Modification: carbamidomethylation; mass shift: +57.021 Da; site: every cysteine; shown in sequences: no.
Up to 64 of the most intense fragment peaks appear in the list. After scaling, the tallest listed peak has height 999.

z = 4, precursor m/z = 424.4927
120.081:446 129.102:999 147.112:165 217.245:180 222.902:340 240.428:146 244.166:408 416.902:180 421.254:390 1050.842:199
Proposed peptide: HGILFQHPLIHSAPK
Est. probability: 0.60
Alternatives: none close
Interpreted peaks: immonium F (120.081) | y1-H2O (129.102) | y1 (147.112) | y2 (244.166) | b4 (421.254)

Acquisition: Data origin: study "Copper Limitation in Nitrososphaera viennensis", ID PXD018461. Sample source (organism): Nitrososphaera viennensis EN76. Protease for the digest: trypsin. The experiment used Q Exactive Plus as its mass spectrometer. Fragment m/z values are singly charged equivalents where a charge could be assigned, and as recorded otherwise.